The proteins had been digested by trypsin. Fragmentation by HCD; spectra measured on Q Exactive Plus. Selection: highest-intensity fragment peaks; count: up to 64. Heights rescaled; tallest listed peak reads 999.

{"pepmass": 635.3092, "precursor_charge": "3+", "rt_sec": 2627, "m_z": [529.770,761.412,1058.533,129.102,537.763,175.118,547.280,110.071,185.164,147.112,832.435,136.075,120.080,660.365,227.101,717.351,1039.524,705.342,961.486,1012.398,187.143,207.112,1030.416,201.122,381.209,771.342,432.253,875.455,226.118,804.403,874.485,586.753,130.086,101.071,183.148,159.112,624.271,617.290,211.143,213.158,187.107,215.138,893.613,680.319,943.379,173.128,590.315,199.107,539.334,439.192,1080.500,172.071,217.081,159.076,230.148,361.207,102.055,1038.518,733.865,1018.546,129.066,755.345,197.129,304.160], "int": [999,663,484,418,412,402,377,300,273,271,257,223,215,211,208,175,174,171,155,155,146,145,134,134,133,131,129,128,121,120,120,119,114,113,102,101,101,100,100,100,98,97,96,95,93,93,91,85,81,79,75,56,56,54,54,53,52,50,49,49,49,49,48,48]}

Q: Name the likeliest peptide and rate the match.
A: DSVHGQFN[Deamidated]GSITIDKER
Conf.: 98%

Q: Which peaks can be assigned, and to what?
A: [(175.118, "y1"), (304.160, "y2"), (432.253, "y3"), (547.280, "y4"), (660.365, "y5"), (761.412, "y6"), (381.209, "y6 2+"), (1018.546, "y9"), (439.192, "b4"), (624.271, "b6"), (771.342, "b7"), (943.379, "b9"), (1030.416, "b10"), (1012.398, "b10-H2O"), (101.071, "Imm-Q"), (102.055, "Imm-E"), (110.071, "Imm-H"), (120.080, "Imm-F")]

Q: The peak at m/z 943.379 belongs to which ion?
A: Assignment for m/z 943.379: b9, i.e. the first 9 residues (DSVHGQFNG), charge 1+.

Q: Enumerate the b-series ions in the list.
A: b4, b6, b7, b9 and b10.